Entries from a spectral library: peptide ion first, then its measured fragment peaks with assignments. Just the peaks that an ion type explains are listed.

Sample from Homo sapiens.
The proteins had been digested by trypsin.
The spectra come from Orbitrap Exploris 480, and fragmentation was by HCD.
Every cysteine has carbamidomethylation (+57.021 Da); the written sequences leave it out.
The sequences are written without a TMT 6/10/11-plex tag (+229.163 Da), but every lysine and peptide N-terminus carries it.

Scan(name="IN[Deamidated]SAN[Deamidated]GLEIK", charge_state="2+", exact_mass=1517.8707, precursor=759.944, mz_values=np.array([230.170,315.259,343.254,376.276,458.281,489.360,545.313,598.334,600.391,616.350,618.398,731.371,750.942,788.511,903.532,1030.525,1061.605,1176.634]), intensity_values=np.array([97,22,28,36,100,21,7,3,3,5,10,38,5,55,16,9,39,18]), ann=["whole tag","a1","b1","y1","b2","y2","b3","b4-18","y3-18","b4","y3","b5","prec-18^2+","y5","y6","b8","y8","y9"])
Posterior probability: 0.99

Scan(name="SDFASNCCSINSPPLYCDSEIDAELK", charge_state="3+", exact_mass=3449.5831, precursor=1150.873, mz_values=np.array([133.043,183.149,195.113,202.082,211.143,230.170,308.196,317.202,374.210,376.276,432.229,471.258,489.360,579.298,618.403,650.335,689.438,737.364,746.319,804.467,823.413,851.404,891.446,917.551,939.970,1011.441,1046.592,1133.620,1143.483,1171.484,1240.502,1248.651,1258.506,1353.581,1371.594,1408.688,1554.669,1571.751,1572.679,1781.903]), intensity_values=np.array([30,17,14,33,20,65,35,16,13,92,50,17,80,48,32,94,94,53,32,91,13,67,17,50,100,42,26,48,16,35,48,29,54,14,31,57,21,30,41,17]), ann=["immonium C(cam)","int(PL-28)","int(PP)","int(SN)","int(PL)","whole tag","int(PPL)","b1","int(PLY)","y1","b2","int(PPLY)","y2","b3","y3","b4","y4","b5","int(PPLYCD)","y5","a6","b6","y13^2+","y6","y14^2+","b7","y7","y8","a8","b8","b9-18","y9","b9","b10-18","b10","y10","b12-18","y11","b12","y13"])
Posterior probability: 0.99